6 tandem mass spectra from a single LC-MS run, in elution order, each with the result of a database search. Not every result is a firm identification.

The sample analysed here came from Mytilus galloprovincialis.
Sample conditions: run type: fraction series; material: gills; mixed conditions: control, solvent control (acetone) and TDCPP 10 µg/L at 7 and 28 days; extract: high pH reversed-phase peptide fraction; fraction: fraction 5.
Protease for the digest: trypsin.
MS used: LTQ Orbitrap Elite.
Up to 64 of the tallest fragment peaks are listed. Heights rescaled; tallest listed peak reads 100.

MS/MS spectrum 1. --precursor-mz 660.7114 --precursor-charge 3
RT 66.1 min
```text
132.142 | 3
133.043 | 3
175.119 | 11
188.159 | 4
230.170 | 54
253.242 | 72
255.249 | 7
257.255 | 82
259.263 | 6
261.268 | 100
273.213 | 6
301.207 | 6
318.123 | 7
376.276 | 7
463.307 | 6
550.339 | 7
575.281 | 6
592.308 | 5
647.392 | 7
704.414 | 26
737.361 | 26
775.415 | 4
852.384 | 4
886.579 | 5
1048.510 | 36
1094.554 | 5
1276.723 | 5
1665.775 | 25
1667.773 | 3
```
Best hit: [TMT6plex]-AK[TMT6plex]LDTSSN[Deamidated]GPSSK[TMT6plex]
How sure: 90%
Alternatives: -
Error: -1.0 ppm | Intensity explained: 25% | Species: Mytilus galloprovincialis
Peak labels:
```text
132.142 | 3 "none"
133.043 | 3 "none"
175.119 | 11 "none"
188.159 | 4 "none"
230.170 | 54 "tag ion"
253.242 | 72 "none"
255.249 | 7 "none"
257.255 | 82 "none"
259.263 | 6 "none"
261.268 | 100 "none"
273.213 | 6 "a1"
301.207 | 6 "b1"
318.123 | 7 "none"
376.276 | 7 "y1"
463.307 | 6 "y2"
550.339 | 7 "y3"
575.281 | 6 "none"
592.308 | 5 "none"
647.392 | 7 "y4"
704.414 | 26 "y5"
737.361 | 26 "none"
775.415 | 4 "none"
852.384 | 4 "none"
886.579 | 5 "b4"
1048.510 | 36 "none"
1094.554 | 5 "y9"
1276.723 | 5 "b8"
1665.775 | 25 "none"
1667.773 | 3 "none"
```

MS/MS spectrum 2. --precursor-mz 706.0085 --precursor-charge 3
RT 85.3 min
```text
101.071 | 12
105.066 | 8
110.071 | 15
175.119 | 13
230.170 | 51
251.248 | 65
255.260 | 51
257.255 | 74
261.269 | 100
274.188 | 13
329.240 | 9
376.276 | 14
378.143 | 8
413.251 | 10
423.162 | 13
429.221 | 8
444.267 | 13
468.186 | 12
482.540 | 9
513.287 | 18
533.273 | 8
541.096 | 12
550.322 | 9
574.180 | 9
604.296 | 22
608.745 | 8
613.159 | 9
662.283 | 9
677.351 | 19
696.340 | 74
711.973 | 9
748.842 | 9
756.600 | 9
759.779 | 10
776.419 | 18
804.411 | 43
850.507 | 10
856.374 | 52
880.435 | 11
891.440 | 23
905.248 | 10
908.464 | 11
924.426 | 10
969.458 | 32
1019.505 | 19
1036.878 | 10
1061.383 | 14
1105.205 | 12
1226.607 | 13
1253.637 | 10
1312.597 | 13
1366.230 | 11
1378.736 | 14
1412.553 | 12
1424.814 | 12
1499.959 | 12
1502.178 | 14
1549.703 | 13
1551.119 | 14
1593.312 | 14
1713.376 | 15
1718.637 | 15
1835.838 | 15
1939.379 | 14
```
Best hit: [TMT6plex]-VDC[Carbamidomethyl]TVSQQLC[Carbamidomethyl]SS[Dehydrated]HEVR
How sure: 45%
Alternatives: [TMT6plex]-VDC[Carbamidomethyl]TVSQQLC[Carbamidomethyl]S[Dehydrated]SHEVR, probability 45%; something unlisted, probability 10%
Species: Mytilus galloprovincialis
Peak labels, taking the likeliest candidate:
```text
101.071 | 12 "imm Q"
105.066 | 8 "none"
110.071 | 15 "imm H"
175.119 | 13 "y1"
230.170 | 51 "tag ion"
251.248 | 65 "none"
255.260 | 51 "none"
257.255 | 74 "none"
261.269 | 100 "none"
274.188 | 13 "y2"
329.240 | 9 "b1"
376.276 | 14 "none"
378.143 | 8 "none"
413.251 | 10 "none"
423.162 | 13 "internal SS[Dehydrated]HE"
429.221 | 8 "none"
444.267 | 13 "b2"
468.186 | 12 "none"
482.540 | 9 "none"
513.287 | 18 "none"
533.273 | 8 "none"
541.096 | 12 "none"
550.322 | 9 "none"
574.180 | 9 "none"
604.296 | 22 "b3"
608.745 | 8 "none"
613.159 | 9 "none"
662.283 | 9 "none"
677.351 | 19 "none"
696.340 | 74 "y6"
711.973 | 9 "none"
748.842 | 9 "none"
756.600 | 9 "none"
759.779 | 10 "none"
776.419 | 18 "a5"
804.411 | 43 "b5"
850.507 | 10 "none"
856.374 | 52 "y7"
880.435 | 11 "none"
891.440 | 23 "b6"
905.248 | 10 "none"
908.464 | 11 "none"
924.426 | 10 "none"
969.458 | 32 "y8"
1019.505 | 19 "b7"
1036.878 | 10 "none"
1061.383 | 14 "none"
1105.205 | 12 "none"
1226.607 | 13 "none"
1253.637 | 10 "none"
1312.597 | 13 "y11"
1366.230 | 11 "none"
1378.736 | 14 "none"
1412.553 | 12 "none"
1424.814 | 12 "none"
1499.959 | 12 "none"
1502.178 | 14 "none"
1549.703 | 13 "none"
1551.119 | 14 "none"
1593.312 | 14 "none"
1713.376 | 15 "none"
1718.637 | 15 "none"
1835.838 | 15 "none"
1939.379 | 14 "none"
```

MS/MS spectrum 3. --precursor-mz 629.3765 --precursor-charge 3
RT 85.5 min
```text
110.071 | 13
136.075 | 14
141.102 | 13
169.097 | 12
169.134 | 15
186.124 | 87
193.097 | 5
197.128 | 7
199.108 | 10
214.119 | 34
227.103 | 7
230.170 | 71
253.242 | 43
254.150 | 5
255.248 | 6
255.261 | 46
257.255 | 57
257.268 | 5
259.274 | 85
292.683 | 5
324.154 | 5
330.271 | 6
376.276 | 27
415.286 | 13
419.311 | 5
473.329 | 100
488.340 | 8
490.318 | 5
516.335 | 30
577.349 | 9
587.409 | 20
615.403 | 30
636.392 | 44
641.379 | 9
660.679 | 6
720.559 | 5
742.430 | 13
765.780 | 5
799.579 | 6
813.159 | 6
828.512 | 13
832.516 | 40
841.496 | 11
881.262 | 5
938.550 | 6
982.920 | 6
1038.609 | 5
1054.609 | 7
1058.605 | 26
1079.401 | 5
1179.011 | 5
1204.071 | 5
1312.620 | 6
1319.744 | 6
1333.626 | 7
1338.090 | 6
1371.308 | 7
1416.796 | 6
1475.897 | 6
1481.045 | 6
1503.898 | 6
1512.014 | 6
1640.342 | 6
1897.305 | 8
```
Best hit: NVVTGK[TMT6plex]PEPVYPK[TMT6plex]
How sure: 99%
Alternatives: -
Error: -0.1 ppm | Intensity explained: 49% | Species: Mytilus galloprovincialis
Peak labels:
```text
110.071 | 13 "none"
136.075 | 14 "imm Y"
141.102 | 13 "none"
169.097 | 12 "none"
169.134 | 15 "none"
186.124 | 87 "a2"
193.097 | 5 "none"
197.128 | 7 "none"
199.108 | 10 "none"
214.119 | 34 "b2"
227.103 | 7 "none"
230.170 | 71 "tag ion"
253.242 | 43 "none"
254.150 | 5 "none"
255.248 | 6 "none"
255.261 | 46 "none"
257.255 | 57 "none"
257.268 | 5 "none"
259.274 | 85 "none"
292.683 | 5 "none"
324.154 | 5 "internal PEP"
330.271 | 6 "none"
376.276 | 27 "y1"
415.286 | 13 "none"
419.311 | 5 "none"
473.329 | 100 "y2"
488.340 | 8 "none"
490.318 | 5 "none"
516.335 | 30 "internal TGK[TMT6plex]"
577.349 | 9 "none"
587.409 | 20 "none"
615.403 | 30 "internal VTGK[TMT6plex]"
636.392 | 44 "y3"
641.379 | 9 "internal GK[TMT6plex]PE"
660.679 | 6 "none"
720.559 | 5 "none"
742.430 | 13 "none"
765.780 | 5 "none"
799.579 | 6 "none"
813.159 | 6 "none"
828.512 | 13 "b6"
832.516 | 40 "y5"
841.496 | 11 "none"
881.262 | 5 "none"
938.550 | 6 "none"
982.920 | 6 "none"
1038.609 | 5 "none"
1054.609 | 7 "b8"
1058.605 | 26 "y7"
1079.401 | 5 "none"
1179.011 | 5 "none"
1204.071 | 5 "none"
1312.620 | 6 "none"
1319.744 | 6 "none"
1333.626 | 7 "none"
1338.090 | 6 "none"
1371.308 | 7 "none"
1416.796 | 6 "none"
1475.897 | 6 "none"
1481.045 | 6 "none"
1503.898 | 6 "none"
1512.014 | 6 "none"
1640.342 | 6 "none"
1897.305 | 8 "none"
```

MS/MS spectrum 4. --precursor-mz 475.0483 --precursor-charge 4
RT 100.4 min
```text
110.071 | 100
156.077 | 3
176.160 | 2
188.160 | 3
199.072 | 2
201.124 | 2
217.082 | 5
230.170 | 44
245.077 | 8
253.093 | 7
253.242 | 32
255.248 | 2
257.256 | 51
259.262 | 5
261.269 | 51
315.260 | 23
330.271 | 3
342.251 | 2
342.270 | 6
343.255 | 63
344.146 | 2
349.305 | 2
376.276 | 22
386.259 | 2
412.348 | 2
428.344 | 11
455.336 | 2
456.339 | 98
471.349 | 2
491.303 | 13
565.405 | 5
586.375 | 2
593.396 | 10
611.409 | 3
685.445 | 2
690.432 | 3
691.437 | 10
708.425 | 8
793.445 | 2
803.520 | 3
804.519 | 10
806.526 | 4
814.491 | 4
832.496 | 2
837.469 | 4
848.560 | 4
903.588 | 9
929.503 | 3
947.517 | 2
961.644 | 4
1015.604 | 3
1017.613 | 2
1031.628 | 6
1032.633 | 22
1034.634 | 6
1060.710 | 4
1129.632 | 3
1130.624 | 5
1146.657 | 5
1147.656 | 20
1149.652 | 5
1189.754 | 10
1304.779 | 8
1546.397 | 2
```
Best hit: [TMT6plex]-ILHN[Deamidated]EVLK[TMT6plex]DK[TMT6plex]
How sure: 99%
Alternatives: -
Error: -0.6 ppm | Intensity explained: 60%
Peak labels:
```text
110.071 | 100 "imm H"
156.077 | 3 "none"
176.160 | 2 "none"
188.160 | 3 "none"
199.072 | 2 "none"
201.124 | 2 "none"
217.082 | 5 "internal N[Deamidated]E-CO"
230.170 | 44 "tag ion"
245.077 | 8 "internal N[Deamidated]E"
253.093 | 7 "internal HN[Deamidated]"
253.242 | 32 "none"
255.248 | 2 "none"
257.256 | 51 "none"
259.262 | 5 "none"
261.269 | 51 "none"
315.260 | 23 "a1"
330.271 | 3 "none"
342.251 | 2 "none"
342.270 | 6 "none"
343.255 | 63 "b1"
344.146 | 2 "internal N[Deamidated]EV"
349.305 | 2 "none"
376.276 | 22 "y1"
386.259 | 2 "none"
412.348 | 2 "none"
428.344 | 11 "a2"
455.336 | 2 "none"
456.339 | 98 "b2"
471.349 | 2 "internal LK[TMT6plex]"
491.303 | 13 "y2"
565.405 | 5 "a3"
586.375 | 2 "y6-H2O(2+)"
593.396 | 10 "b3"
611.409 | 3 "none"
685.445 | 2 "internal VLK[TMT6plex]D"
690.432 | 3 "none"
691.437 | 10 "none"
708.425 | 8 "b4"
793.445 | 2 "none"
803.520 | 3 "none"
804.519 | 10 "none"
806.526 | 4 "none"
814.491 | 4 "none"
832.496 | 2 "none"
837.469 | 4 "b5"
848.560 | 4 "y3"
903.588 | 9 "none"
929.503 | 3 "none"
947.517 | 2 "none"
961.644 | 4 "y4"
1015.604 | 3 "none"
1017.613 | 2 "none"
1031.628 | 6 "none"
1032.633 | 22 "none"
1034.634 | 6 "none"
1060.710 | 4 "y5"
1129.632 | 3 "none"
1130.624 | 5 "none"
1146.657 | 5 "none"
1147.656 | 20 "none"
1149.652 | 5 "none"
1189.754 | 10 "y6"
1304.779 | 8 "y7"
1546.397 | 2 "none"
```

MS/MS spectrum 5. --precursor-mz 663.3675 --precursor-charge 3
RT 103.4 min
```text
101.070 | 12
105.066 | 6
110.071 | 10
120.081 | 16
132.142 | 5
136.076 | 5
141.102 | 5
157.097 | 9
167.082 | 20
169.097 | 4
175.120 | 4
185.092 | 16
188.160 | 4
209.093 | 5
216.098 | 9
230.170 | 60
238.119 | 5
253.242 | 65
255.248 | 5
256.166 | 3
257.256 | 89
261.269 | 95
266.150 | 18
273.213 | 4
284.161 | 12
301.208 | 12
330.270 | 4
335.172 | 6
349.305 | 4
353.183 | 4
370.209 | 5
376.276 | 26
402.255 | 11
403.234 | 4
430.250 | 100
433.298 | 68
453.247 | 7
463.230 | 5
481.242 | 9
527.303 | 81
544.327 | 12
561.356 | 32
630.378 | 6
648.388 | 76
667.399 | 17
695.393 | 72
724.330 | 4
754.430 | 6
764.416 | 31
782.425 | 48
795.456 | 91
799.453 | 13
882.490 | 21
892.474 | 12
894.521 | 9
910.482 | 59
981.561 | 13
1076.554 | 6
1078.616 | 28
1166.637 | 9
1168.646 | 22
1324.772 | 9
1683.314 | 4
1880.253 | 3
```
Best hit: [TMT6plex]-AEPPASQPSVFSQGK[TMT6plex]
How sure: 99%
Alternatives: -
Error: +1.3 ppm | Intensity explained: 72% | Species: Mytilus galloprovincialis | Specificity: one end was not made by the enzyme
Peak labels:
```text
101.070 | 12 "imm Q"
105.066 | 6 "none"
110.071 | 10 "none"
120.081 | 16 "imm F"
132.142 | 5 "none"
136.076 | 5 "none"
141.102 | 5 "internal PA-CO"
157.097 | 9 "internal PS-CO"
167.082 | 20 "internal PS-H2O"
169.097 | 4 "internal PA"
175.120 | 4 "none"
185.092 | 16 "internal PS"
188.160 | 4 "none"
209.093 | 5 "none"
216.098 | 9 "internal SQ"
230.170 | 60 "tag ion"
238.119 | 5 "none"
253.242 | 65 "none"
255.248 | 5 "none"
256.166 | 3 "none"
257.256 | 89 "none"
261.269 | 95 "none"
266.150 | 18 "internal PPA"
273.213 | 4 "a1"
284.161 | 12 "internal PSV"
301.208 | 12 "b1"
330.270 | 4 "none"
335.172 | 6 "none"
349.305 | 4 "none"
353.183 | 4 "internal PPAS"
370.209 | 5 "none"
376.276 | 26 "y1"
402.255 | 11 "a2"
403.234 | 4 "none"
430.250 | 100 "b2"
433.298 | 68 "y2"
453.247 | 7 "none"
463.230 | 5 "none"
481.242 | 9 "internal PPASQ"
527.303 | 81 "b3"
544.327 | 12 "y3-NH3"
561.356 | 32 "y3"
630.378 | 6 "y4-H2O"
648.388 | 76 "y4"
667.399 | 17 "a5"
695.393 | 72 "b5"
724.330 | 4 "none"
754.430 | 6 "a6"
764.416 | 31 "b6-H2O"
782.425 | 48 "b6"
795.456 | 91 "y5"
799.453 | 13 "none"
882.490 | 21 "a7"
892.474 | 12 "b7-H2O"
894.521 | 9 "y6"
910.482 | 59 "b7"
981.561 | 13 "y7"
1076.554 | 6 "b9-H2O"
1078.616 | 28 "y8"
1166.637 | 9 "none"
1168.646 | 22 "none"
1324.772 | 9 "none"
1683.314 | 4 "none"
1880.253 | 3 "none"
```

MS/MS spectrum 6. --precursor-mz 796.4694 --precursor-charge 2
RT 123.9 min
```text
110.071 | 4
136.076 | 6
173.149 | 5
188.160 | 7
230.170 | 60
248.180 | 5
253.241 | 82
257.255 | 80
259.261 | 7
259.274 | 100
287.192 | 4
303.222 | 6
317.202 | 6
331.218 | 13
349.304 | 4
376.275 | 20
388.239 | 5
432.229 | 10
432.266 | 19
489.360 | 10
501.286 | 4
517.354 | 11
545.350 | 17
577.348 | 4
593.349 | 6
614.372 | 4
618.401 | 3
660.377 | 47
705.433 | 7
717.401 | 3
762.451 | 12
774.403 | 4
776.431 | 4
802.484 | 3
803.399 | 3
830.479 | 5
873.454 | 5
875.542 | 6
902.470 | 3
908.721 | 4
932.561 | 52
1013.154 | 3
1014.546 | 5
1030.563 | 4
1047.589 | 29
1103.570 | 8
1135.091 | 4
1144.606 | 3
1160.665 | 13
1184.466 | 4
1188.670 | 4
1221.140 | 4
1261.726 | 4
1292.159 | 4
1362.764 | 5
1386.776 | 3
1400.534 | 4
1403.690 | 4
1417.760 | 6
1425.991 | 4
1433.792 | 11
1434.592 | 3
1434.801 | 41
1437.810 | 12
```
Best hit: [TMT6plex]-TTIN[Deamidated]GLGSELK[TMT6plex]
How sure: 99%
Alternatives: -
Error: +0.5 ppm | Intensity explained: 42% | Species: Mytilus galloprovincialis
Peak labels:
```text
110.071 | 4 "none"
136.076 | 6 "none"
173.149 | 5 "none"
188.160 | 7 "none"
230.170 | 60 "tag ion"
248.180 | 5 "none"
253.241 | 82 "none"
257.255 | 80 "none"
259.261 | 7 "none"
259.274 | 100 "none"
287.192 | 4 "none"
303.222 | 6 "a1"
317.202 | 6 "none"
331.218 | 13 "b1"
349.304 | 4 "none"
376.275 | 20 "y1"
388.239 | 5 "none"
432.229 | 10 "none"
432.266 | 19 "b2"
489.360 | 10 "y2"
501.286 | 4 "none"
517.354 | 11 "a3"
545.350 | 17 "b3"
577.348 | 4 "none"
593.349 | 6 "none"
614.372 | 4 "none"
618.401 | 3 "y3"
660.377 | 47 "b4"
705.433 | 7 "y4"
717.401 | 3 "b5"
762.451 | 12 "y5"
774.403 | 4 "none"
776.431 | 4 "none"
802.484 | 3 "a6"
803.399 | 3 "none"
830.479 | 5 "b6"
873.454 | 5 "none"
875.542 | 6 "y6"
902.470 | 3 "none"
908.721 | 4 "none"
932.561 | 52 "y7"
1013.154 | 3 "none"
1014.546 | 5 "none"
1030.563 | 4 "y8-NH3"
1047.589 | 29 "y8"
1103.570 | 8 "b9"
1135.091 | 4 "none"
1144.606 | 3 "none"
1160.665 | 13 "y9"
1184.466 | 4 "none"
1188.670 | 4 "none"
1221.140 | 4 "none"
1261.726 | 4 "y10"
1292.159 | 4 "none"
1362.764 | 5 "none"
1386.776 | 3 "none"
1400.534 | 4 "none"
1403.690 | 4 "none"
1417.760 | 6 "none"
1425.991 | 4 "none"
1433.792 | 11 "none"
1434.592 | 3 "none"
1434.801 | 41 "none"
1437.810 | 12 "none"
```